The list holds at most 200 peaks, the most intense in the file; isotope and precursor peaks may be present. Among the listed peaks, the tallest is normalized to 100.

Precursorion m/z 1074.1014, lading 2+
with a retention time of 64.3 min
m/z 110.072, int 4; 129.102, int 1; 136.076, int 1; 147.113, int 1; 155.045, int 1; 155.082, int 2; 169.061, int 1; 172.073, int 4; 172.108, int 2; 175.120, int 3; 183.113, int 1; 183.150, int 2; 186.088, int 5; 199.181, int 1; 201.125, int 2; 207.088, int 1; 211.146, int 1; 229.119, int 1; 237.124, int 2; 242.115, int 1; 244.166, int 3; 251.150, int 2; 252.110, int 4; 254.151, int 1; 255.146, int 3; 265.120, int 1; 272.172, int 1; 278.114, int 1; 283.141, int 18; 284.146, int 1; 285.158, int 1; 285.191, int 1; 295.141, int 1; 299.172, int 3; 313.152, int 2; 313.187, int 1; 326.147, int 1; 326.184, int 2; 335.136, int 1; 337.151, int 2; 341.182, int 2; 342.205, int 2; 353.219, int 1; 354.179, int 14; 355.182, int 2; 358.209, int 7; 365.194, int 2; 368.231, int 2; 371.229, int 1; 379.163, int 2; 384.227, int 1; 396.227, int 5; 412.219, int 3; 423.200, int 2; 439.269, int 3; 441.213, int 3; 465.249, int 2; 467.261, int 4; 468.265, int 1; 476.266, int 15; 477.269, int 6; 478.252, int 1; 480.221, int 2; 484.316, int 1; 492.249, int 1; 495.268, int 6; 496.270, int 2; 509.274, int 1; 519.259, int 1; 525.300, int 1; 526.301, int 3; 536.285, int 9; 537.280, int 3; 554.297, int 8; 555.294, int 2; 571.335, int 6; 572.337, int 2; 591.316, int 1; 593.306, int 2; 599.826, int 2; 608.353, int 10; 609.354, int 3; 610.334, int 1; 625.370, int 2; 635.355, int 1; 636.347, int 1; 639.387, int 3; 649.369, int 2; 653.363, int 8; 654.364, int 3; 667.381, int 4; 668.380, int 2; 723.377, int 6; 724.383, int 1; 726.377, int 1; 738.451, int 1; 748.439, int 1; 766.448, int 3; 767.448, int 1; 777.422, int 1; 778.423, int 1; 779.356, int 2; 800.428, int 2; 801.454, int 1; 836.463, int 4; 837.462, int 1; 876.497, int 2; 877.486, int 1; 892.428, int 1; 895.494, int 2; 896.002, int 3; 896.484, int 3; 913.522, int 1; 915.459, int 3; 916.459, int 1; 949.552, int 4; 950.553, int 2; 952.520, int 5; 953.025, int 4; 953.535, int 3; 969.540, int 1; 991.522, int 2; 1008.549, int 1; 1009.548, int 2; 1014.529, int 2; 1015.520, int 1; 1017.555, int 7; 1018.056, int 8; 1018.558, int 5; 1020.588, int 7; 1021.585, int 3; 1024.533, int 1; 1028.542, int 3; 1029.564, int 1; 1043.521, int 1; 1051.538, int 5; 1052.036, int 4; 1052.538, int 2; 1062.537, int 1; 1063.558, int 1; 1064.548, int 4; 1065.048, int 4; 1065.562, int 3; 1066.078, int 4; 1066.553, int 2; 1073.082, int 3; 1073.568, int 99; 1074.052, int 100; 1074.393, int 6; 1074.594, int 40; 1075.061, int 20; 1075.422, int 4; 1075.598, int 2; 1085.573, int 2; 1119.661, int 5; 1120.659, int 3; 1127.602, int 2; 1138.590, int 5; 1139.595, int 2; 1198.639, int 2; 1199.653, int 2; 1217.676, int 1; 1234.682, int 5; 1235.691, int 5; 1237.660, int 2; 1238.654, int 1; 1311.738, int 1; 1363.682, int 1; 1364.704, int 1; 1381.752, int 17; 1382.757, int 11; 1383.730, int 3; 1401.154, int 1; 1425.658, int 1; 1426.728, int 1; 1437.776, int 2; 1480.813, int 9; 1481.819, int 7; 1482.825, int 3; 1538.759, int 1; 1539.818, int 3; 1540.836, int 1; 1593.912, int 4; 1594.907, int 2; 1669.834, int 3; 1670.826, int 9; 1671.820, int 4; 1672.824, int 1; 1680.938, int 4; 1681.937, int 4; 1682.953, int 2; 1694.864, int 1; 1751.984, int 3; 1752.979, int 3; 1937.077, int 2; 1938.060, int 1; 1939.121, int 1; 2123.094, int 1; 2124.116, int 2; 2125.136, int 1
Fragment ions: 147.11 (y1), 244.17 (y2), 358.21 (y3), 495.27 (y4), 608.35 (y5), 723.38 (y6), 836.46 (y7), 949.55 (y8), 1020.59 (y9), 1119.66 (y10), 1234.68 (y11), 1381.75 (y12), 1480.81 (y13), 1593.91 (y14), 1680.94 (y15), 1751.98 (y16), 876.50 (y16^2), 1937.08 (y18), 1017.56 (y19^2), 211.15 (b2), 396.23 (b4), 467.26 (b5), 554.30 (b6), 667.38 (b7), 766.45 (b8), 913.52 (b9), 1028.54 (b10), 1127.60 (b11), 1198.64 (b12), 1311.74 (b13), 895.49 (b17^2), 952.52 (b18^2), 129.10 (y1-18), 341.18 (y3-17), 591.32 (y5-17), 1217.68 (y11-17), 1364.70 (y12-17), 1008.55 (y19-18^2), 536.29 (b6-18), 649.37 (b7-18), 748.44 (b8-18), 896.48 (b9-17), 183.15 (a2), 368.23 (a4), 439.27 (a5), 526.30 (a6), 639.39 (a7), 738.45 (a8), 155.08 (int(PG)), 183.11 (int(SL-18)), 186.09 (int(GQ)), 201.13 (int(SL)), 229.12 (int(LD)), 251.15 (int(LH)), 252.11 (int(HN)), 283.14 (int(PGQ)), 342.21 (int(LLD)), 354.18 (int(PGQA)), 365.19 (int(LHN)), 371.23 (int(ASLV)), 441.21 (int(PGQAS)), 480.22 (int(DLHN)), 110.07 (Imm-H), 284.15 (int(PGQ) iso1), 355.18 (int(PGQA) iso1), 468.27 (b5 iso1), 496.27 (y4 iso1), 609.35 (y5 iso1), 668.38 (b7 iso1), 724.38 (y6 iso1), 767.45 (b8 iso1), 837.46 (y7 iso1), 896.00 (b17^2 iso1), 950.55 (y8 iso1), 953.03 (b18^2 iso1), 953.54 (b18^2 iso2), 1018.06 (y19^2 iso1), 1018.56 (y19^2 iso2), 1021.59 (y9 iso1), 1120.66 (y10 iso1), 1199.65 (b12 iso1), 1235.69 (y11 iso1), 1382.76 (y12 iso1), 1481.82 (y13 iso1), 1482.83 (y13 iso2), 1594.91 (y14 iso1), 1681.94 (y15 iso1), 1682.95 (y15 iso2), 1752.98 (y16 iso1)
Best match: IPGQASLVFDVALLDLHNPK
Confidence: 0.99
Other possibilities: none close
PTMs: none; Chemical formula: C99H159N25O28; Calculated mass: 2146.1786 Da; Error: +4.5 ppm; Share of listed intensity explained: 40%; Precursor neutral mass: 2146.188 Da

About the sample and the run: Organism(s): Homo sapiens. Fragmentation mode: HCD.